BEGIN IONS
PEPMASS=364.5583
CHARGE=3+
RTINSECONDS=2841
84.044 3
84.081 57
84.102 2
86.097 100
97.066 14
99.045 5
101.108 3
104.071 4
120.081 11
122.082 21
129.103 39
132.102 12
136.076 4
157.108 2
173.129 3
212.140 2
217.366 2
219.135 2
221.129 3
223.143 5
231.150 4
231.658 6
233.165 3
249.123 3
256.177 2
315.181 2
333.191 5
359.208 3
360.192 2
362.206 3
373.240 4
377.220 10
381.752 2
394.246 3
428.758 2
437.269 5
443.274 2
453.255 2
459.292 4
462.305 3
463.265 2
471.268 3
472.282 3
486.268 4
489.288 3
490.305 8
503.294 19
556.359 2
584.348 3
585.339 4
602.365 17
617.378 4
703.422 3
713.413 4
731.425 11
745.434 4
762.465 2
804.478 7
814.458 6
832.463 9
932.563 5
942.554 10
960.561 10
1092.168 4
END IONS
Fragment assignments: 132.10 y1; 219.14 y2; 503.29 y4; 602.37 y5; 377.22 b3; 490.31 b4; 373.24 b6(2+); 437.27 b7(2+); 960.56 b8; 486.27 y4-NH3; 584.35 y5-H2O; 585.34 y5-NH3; 212.14 b2-H2O; 359.21 b3-H2O; 360.19 b3-NH3; 428.76 b7-NH3(2+); 942.55 b8-H2O; 101.11 a1; 221.13 internal TF-CO; 249.12 internal TF; 256.18 internal VR; 362.21 internal TFI; 471.27 internal VRQS; 84.04 imm(Q-NH3); 84.08 imm(K-NH3); 86.10 imm(L/I); 120.08 imm(F)
Possible peptides:
1) KTFIVRQSI, near certain, 99%
Elemental formula: C50H86N14O13
Mass error: +2.9 ppm
Cleavages seen: 6 of 8
Protein match: A-kinase anchor protein 9 (AKAP9, Q99996)
Protein positions: 1557-1565
Measured neutral mass: 1090.653 Da
Residues the ladder does not order: K1-F3

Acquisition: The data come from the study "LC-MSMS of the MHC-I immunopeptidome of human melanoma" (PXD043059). Sample origin: Homo sapiens. Conditions of this sample: extract: MHC class I immunoprecipitated peptides. The samples were not digested with a protease. Instrument of acquisition: orbitrap.